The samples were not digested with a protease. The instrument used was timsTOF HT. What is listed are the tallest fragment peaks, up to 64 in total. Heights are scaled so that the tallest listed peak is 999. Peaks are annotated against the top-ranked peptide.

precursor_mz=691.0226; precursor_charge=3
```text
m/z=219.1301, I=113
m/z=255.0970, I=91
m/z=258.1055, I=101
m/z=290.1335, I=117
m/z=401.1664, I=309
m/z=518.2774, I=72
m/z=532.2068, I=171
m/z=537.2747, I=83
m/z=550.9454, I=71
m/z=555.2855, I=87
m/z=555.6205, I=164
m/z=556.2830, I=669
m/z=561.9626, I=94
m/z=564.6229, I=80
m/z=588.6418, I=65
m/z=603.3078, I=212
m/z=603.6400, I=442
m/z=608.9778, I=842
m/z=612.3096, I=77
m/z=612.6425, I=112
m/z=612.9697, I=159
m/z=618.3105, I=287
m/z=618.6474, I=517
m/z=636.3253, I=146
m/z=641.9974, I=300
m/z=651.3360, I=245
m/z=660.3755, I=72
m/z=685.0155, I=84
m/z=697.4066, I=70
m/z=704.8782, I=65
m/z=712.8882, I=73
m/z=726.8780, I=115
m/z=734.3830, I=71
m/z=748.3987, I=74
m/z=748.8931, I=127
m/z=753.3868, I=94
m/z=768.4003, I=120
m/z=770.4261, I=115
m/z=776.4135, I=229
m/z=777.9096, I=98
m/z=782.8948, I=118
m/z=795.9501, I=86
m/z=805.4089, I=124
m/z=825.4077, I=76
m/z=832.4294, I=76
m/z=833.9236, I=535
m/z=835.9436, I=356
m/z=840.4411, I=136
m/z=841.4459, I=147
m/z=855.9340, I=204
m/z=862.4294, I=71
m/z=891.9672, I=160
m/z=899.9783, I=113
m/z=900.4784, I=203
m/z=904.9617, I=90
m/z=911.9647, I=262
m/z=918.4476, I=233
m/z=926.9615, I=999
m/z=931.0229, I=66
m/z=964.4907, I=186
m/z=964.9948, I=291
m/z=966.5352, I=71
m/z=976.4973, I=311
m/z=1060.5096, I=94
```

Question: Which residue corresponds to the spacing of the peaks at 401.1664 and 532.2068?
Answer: The two peaks differ by 131.0404; this matches methionine (M), residue mass 131.0405.

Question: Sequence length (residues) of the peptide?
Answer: The peptide has 18 residues.

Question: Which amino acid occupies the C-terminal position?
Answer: Threonine, written T.

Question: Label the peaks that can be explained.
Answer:
219.13,y2
770.43,y14 2+
835.94,y15 2+
899.98,y16 2+
964.49,y17 2+
401.17,b3
532.21,b4
1060.51,b9
651.34,b11 2+
748.40,b13 2+
805.41,b14 2+
833.92,b15 2+
926.96,b16 2+
976.50,b17 2+
255.10,b2-H2O
825.41,b15-NH3 2+
918.45,b16-NH3 2+
685.02,prec-H2O 3+
900.48,y16 2+ M+1
964.99,y17 2+ M+1

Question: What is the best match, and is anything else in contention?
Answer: [Acetyl]-TEQMTLRGTLKGHNGWVT (0.99)

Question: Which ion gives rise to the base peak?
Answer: m/z 926.9615, ion b16 2+, the first 16 residues (TEQMTLRGTLKGHNGW), charge 2+.